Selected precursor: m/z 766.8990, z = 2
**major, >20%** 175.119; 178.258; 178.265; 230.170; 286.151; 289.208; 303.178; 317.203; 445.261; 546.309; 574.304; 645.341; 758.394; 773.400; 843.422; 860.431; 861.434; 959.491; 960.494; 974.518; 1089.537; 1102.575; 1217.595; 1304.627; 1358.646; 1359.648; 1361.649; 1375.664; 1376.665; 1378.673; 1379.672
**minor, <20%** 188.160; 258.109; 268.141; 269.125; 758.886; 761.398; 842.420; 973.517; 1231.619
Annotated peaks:
y1 175.119
y2 303.178
y8 959.491
b1 317.203
b2 445.261
b3 574.304
b4 645.341
b5 773.400
b6 860.431
b7 973.517
y2-NH3 286.151
b6-H2O 842.420
a1 289.208
a3 546.309
whole tag 230.170
b6 M+1 861.434
Leading candidate: [TMT6plex]-SQEAQSLQEQR [very strong, 99%]
Modifications: a TMT 6/10/11-plex tag on the N-terminus
Chemical formula: C59[13C]4H106N19[15N]O24
Calculated mass: 1531.7793 Da
Precursor mass error: +2.7 ppm
Explained intensity: 45%
Backbone bonds with an ion: 9 of 10
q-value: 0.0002
Order taken from the database: Q8-E9

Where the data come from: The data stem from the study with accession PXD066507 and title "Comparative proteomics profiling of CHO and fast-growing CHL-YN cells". The sample under study is from Cricetulus griseus. Sample conditions: tmt channels: CHO-K1-IgG cells, CHL-YN-IgG cells, lung tissue (triplicates); fraction: 12. Digestion: trypsin. Instrument: Orbitrap Fusion Lumos (fragmentation by HCD).